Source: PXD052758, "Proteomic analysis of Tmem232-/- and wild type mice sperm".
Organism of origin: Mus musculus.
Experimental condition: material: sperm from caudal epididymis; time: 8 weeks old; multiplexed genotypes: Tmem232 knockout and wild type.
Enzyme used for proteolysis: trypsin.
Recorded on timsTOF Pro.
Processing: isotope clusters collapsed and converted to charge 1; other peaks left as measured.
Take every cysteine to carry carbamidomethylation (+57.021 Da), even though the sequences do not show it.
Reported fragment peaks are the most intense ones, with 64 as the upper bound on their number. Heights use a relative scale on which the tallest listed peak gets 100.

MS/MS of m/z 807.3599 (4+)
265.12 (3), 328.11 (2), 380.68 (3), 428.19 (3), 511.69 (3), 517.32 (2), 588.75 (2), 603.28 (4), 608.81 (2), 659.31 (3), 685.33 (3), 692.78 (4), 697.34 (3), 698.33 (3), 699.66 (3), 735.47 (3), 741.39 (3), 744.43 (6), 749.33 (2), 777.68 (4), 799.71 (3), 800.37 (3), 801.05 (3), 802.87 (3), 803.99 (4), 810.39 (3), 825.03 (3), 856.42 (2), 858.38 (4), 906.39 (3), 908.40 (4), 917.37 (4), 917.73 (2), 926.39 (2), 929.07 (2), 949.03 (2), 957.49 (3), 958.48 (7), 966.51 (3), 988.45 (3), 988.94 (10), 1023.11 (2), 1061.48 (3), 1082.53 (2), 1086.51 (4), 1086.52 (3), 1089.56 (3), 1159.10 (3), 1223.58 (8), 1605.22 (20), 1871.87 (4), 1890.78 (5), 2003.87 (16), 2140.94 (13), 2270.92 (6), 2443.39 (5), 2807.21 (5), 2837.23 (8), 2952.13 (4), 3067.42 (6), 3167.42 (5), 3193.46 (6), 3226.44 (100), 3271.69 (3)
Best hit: CPETLFQPSFIGMESAGIHETTYNSIMK with a calcium ion in place of two protons (+37.947 Da); the site is not settled - 0.40; or another sequence or form - 0.60
Peak identities: 3226.44 precursor+, 2003.87 b(18)+, 2140.94 b(19)+, 1223.58 y(10)+, 1890.78 b(17)+, 1086.51 y(9)+, 603.28 y(10)-H2O++, 957.49 y(8)+, 802.87 precursor-H2O++++, 697.34 y(12)++, 856.42 y(7)+